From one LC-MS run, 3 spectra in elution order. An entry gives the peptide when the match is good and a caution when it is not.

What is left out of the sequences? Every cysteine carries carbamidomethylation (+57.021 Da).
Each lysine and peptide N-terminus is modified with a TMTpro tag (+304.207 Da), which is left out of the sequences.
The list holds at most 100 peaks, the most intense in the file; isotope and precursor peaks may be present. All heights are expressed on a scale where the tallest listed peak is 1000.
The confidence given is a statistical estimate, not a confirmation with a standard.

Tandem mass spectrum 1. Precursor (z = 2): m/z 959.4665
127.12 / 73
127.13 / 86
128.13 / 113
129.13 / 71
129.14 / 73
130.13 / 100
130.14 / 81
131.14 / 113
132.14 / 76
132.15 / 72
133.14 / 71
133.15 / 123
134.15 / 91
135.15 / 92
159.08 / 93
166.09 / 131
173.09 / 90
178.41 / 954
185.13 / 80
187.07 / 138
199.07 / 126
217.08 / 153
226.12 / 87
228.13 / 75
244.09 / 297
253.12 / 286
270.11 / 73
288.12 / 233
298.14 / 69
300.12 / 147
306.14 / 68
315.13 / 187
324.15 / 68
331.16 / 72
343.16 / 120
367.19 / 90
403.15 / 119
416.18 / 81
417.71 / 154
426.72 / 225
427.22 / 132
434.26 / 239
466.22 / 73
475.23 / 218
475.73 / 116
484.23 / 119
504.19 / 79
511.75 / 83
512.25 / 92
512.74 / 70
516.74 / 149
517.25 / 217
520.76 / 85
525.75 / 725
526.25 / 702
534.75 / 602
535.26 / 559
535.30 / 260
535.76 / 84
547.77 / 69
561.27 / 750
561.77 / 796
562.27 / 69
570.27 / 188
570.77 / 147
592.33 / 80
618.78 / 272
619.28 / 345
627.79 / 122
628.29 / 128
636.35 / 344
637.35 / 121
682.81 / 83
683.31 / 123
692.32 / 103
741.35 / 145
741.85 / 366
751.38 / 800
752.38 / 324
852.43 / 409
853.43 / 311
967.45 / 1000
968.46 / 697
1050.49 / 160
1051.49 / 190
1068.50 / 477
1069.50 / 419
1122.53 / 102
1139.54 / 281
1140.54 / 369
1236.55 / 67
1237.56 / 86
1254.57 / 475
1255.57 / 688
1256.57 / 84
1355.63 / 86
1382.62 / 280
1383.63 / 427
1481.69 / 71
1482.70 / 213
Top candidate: ETTDTDTADQVIASF
Probability correct: 99%
Matched peaks: 166.09 y1, 253.12 y2, 324.15 y3, 1383.63 y13, 434.26 b1, 535.30 b2, 636.35 b3, 751.38 b4, 852.43 b5, 967.45 b6, 1068.50 b7, 1139.54 b8, 1254.57 b9, 1382.62 b10, 1481.69 b11, 306.14 y3-H2O, 1050.49 b7-H2O, 1236.55 b9-H2O, 270.11 internal DTA-H2O, 288.12 internal DTA, 315.13 internal ADQ, 343.16 internal DQV, 403.15 internal DTAD, 416.18 internal TADQ, 127.12 reporter, 127.13 reporter, 128.13 reporter, 129.13 reporter, 129.14 reporter, 130.13 reporter, 130.14 reporter, 131.14 reporter, 132.14 reporter, 132.15 reporter, 133.14 reporter, 133.15 reporter, 134.15 reporter, 135.15 reporter, 637.35 b3 13C, 752.38 b4 13C, 853.43 b5 13C, 968.46 b6 13C, 1051.49 b7-H2O 13C, 1069.50 b7 13C, 1140.54 b8 13C, 1237.56 b9-H2O 13C, 1255.57 b9 13C, 1256.57 b9 13C2

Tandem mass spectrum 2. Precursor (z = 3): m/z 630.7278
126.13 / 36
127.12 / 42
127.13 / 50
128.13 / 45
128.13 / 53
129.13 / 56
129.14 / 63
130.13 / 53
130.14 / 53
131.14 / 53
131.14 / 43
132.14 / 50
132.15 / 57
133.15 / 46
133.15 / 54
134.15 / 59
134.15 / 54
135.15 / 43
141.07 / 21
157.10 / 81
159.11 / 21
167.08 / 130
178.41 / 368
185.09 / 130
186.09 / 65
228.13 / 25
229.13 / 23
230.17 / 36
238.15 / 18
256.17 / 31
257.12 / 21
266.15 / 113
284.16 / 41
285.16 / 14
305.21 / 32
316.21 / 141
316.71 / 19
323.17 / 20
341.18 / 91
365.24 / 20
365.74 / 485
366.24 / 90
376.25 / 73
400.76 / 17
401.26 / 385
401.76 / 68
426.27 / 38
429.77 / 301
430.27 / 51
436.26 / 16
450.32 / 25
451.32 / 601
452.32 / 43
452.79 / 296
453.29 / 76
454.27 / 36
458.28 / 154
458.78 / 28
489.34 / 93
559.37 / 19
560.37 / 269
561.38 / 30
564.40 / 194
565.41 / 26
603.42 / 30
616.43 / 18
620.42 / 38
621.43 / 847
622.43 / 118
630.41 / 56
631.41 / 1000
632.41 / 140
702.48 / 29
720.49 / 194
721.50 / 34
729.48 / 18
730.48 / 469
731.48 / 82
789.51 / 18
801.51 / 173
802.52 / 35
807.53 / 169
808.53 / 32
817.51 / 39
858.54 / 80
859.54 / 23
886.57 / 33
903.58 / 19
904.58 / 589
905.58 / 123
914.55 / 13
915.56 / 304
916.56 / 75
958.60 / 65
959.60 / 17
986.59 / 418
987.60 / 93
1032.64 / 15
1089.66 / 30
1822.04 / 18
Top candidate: ALAAVAGGAPSVGIK
Probability correct: 99%
Matched peaks: 451.32 y1, 564.40 y2, 621.43 y3, 720.49 y4, 807.53 y5, 904.58 y6, 452.79 y6^2+, 1032.64 y8, 1089.66 y9, 376.25 b1, 489.34 b2, 560.37 b3, 730.48 b5, 801.51 b6, 858.54 b7, 915.56 b8, 986.59 b9, 603.42 y3-H2O, 702.48 y4-H2O, 789.51 y5-H2O, 886.57 y6-H2O, 958.60 a9, 157.10 internal VG, 167.08 internal PS-H2O, 185.09 internal PS, 186.09 internal AGG, 228.13 internal VAG, 256.17 internal LAA, 257.12 internal AGGA, 266.15 internal PSV-H2O, 284.16 internal PSV, 285.16 internal VAGG, 341.18 internal PSVG, 454.27 internal PSVGI, 305.21 tag ion, 126.13 reporter, 127.12 reporter, 127.13 reporter, 128.13 reporter, 128.13 reporter, 129.13 reporter, 129.14 reporter, 130.13 reporter, 130.14 reporter, 131.14 reporter, 131.14 reporter, 132.14 reporter, 132.15 reporter, 133.15 reporter, 133.15 reporter, 134.15 reporter, 134.15 reporter, 135.15 reporter, 452.32 y1 13C, 453.29 y6^2+ 13C, 561.38 b3 13C, 565.41 y2 13C, 622.43 y3 13C, 721.50 y4 13C, 731.48 b5 13C, 802.52 b6 13C, 808.53 y5 13C, 859.54 b7 13C, 905.58 y6 13C, 916.56 b8 13C, 959.60 a9 13C, 987.60 b9 13C

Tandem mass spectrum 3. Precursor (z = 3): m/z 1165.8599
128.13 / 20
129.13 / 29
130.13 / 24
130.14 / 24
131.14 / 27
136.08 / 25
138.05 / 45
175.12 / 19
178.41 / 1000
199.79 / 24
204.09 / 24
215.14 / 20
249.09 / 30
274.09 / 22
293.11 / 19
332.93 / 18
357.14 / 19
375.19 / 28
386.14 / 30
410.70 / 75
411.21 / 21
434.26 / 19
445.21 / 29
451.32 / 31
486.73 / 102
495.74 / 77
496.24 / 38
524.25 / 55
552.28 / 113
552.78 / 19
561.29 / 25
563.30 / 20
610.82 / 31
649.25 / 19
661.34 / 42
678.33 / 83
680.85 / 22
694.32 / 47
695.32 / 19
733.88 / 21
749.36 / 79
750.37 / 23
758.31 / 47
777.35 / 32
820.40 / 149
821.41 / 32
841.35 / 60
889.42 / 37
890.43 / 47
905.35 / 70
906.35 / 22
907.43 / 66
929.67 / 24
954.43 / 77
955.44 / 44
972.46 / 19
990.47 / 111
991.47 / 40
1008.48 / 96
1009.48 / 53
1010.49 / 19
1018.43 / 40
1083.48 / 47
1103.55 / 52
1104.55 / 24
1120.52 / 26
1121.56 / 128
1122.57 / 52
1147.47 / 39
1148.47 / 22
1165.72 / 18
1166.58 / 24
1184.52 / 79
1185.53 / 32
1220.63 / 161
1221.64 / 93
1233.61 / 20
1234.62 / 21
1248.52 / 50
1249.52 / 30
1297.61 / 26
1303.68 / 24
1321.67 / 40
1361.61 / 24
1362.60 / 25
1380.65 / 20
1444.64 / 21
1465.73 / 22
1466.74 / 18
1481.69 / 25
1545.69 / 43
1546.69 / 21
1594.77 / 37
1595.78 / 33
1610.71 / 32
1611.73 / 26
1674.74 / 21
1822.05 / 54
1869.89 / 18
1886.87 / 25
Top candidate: EEDAASTLVTGSEYETM[Oxidation]LTEIMSM[Dioxidation]GYER
Probability correct: 55%
Competing matches: EEDAASTLVTGSEYETM[Oxidation]LTEIM[Dioxidation]SMGYER (prob. 35%)
Matched peaks under the best match: 175.12 y1, 524.25 y4, 905.35 y7, 1018.43 y8, 1147.47 y9, 1248.52 y10, 1361.61 y11, 434.26 b1, 563.30 b2, 678.33 b3, 749.36 b4, 820.40 b5, 907.43 b6, 1008.48 b7, 1121.56 b8, 1220.63 b9, 1321.67 b10, 1465.73 b12, 1594.77 b13, 1886.87 b15, 1444.64 y12-CH4SO, 1545.69 y13-CH4SO, 1674.74 y14-CH4SO, 889.42 b6-H2O, 990.47 b7-H2O, 1103.55 b8-H2O, 1303.68 b10-H2O, 136.08 immonium Y, 128.13 reporter, 129.13 reporter, 130.13 reporter, 130.14 reporter, 131.14 reporter, 750.37 b4 13C, 821.41 b5 13C, 906.35 y7 13C, 991.47 b7-H2O 13C, 1009.48 b7 13C, 1010.49 b7 13C2, 1104.55 b8-H2O 13C, 1122.57 b8 13C, 1148.47 y9 13C, 1221.64 b9 13C, 1249.52 y10 13C, 1362.60 y11 13C, 1466.74 b12 13C, 1546.69 y13-CH4SO 13C, 1595.78 b13 13C

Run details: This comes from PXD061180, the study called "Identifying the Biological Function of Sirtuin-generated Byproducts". Species: Homo sapiens. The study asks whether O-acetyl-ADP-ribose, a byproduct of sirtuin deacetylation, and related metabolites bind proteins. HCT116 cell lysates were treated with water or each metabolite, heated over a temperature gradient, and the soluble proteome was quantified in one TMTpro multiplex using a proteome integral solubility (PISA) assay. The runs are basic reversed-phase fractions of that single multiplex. Conditions of this sample: strain: HCT116; material: cell lysate; extract: soluble fraction after 48-58 °C heat gradient; multiplexed treatments: water control, O-acetyl-ADP-ribose, ADP-ribose, nicotinamide, NAD, AMP (1 mM each). Protease for the digest: trypsin. Instrument: Orbitrap Fusion Lumos, HCD.